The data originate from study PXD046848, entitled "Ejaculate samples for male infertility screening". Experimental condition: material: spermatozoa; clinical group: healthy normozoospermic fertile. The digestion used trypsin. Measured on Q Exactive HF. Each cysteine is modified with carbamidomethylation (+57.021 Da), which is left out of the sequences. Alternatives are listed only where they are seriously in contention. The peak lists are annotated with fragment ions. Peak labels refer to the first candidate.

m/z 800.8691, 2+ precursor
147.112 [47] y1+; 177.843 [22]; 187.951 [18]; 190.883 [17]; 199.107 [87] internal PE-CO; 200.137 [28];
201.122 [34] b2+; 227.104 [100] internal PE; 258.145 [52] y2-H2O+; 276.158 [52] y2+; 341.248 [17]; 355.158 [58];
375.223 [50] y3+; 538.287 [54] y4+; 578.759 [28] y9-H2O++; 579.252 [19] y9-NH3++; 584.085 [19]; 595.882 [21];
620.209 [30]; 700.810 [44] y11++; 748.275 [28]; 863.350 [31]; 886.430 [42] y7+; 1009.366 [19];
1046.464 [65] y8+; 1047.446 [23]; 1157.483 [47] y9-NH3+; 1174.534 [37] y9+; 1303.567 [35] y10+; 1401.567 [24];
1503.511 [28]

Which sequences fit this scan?
LSPEQCSNFYVEK
Reliability: 99%

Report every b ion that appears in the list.
b2.